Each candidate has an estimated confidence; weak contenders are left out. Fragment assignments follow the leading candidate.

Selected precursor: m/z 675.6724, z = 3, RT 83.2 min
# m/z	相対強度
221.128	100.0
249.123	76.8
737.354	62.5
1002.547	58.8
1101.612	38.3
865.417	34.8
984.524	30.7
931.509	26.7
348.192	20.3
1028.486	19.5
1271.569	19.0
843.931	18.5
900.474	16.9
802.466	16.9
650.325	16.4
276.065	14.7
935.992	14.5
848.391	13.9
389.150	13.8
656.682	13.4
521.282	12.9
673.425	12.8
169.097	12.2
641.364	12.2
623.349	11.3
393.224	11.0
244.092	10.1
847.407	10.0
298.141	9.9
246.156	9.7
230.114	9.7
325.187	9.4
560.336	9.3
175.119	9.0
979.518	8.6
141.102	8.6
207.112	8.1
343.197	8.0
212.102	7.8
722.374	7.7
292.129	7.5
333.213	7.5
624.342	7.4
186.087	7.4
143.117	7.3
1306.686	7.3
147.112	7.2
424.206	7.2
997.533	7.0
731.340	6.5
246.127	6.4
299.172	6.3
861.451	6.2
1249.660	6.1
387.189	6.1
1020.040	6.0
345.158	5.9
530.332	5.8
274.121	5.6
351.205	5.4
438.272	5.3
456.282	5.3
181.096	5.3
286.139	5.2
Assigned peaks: 175.12 = y1+ +R | 246.16 = y2+ +A | 393.22 = y3+ +F | 521.28 = y4+ +Q | 650.33 = y5+ +E | 737.35 = y6+ +S | 865.42 = y7+ +Q | 1028.49 = y8+ +Y | 1271.57 = y11+ +N[+0.9840]GA | 230.11 = b2+ +QT | 343.20 = b3+ +L | 456.28 = b4+ +L | 641.36 = b6+ +GQ | 997.53 = b10+ | 847.41 = y7-H2O+ | 848.39 = y7-NH3+ | 424.21 = y7-H2O++ | 212.10 = b2-H2O+ | 325.19 = b3-H2O+ | 438.27 = b4-H2O+ | 623.35 = b6-H2O+ | 624.34 = b6-NH3+ | 979.52 = b10-H2O+ | 244.09 = int(N[+0.9840]GA) | 286.14 = int(IN[+0.9840]G) | 292.13 = int(GAY) | 299.17 = int(LGQ)
Plausible peptides:
1) QTLLGQIN[+0.9840]GAYQSEQFAR	95%
Elemental formula: C88H137N25O30; Theoretical neutral mass: 2023.9963 Da; Precursor mass error: -0.5 ppm; Intensity explained: 35%; Backbone bonds with an ion: 13 of 17; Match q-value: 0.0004; Protein: Putative NAD(P)H nitroreductase YodC (yodC, P81102); Residues: 109-126; Precursor neutral mass: 2023.995 Da; Residues whose order the peaks leave open: Q1-T2, G5-Q6, N8-A10

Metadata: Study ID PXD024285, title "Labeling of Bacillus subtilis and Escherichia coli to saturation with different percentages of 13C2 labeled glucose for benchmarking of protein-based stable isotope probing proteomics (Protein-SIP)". Species in the dataset: Escherichia coli and Bacillus subtilis subsp. subtilis 6051-HGW. Cell pellets lysed in SDS/DTT buffer at 95 °C, FASP tryptic digestion; 400-800 ng peptides on C18 precolumn and 50 cm PepMap C18 column, 140 min gradient, Q Exactive Plus, MS1 resolution 70,000, data-dependent MS/MS. Sample conditions: strain: ATCC 6051; material: cells; medium: Bacillus minimal medium with glucose; treatment: glucose-2-13C labeling; dose: 0% 13C2 glucose (natural abundance). Protease for the digest: trypsin. Spectra were acquired by HCD fragmentation; the instrument was Q Exactive Plus.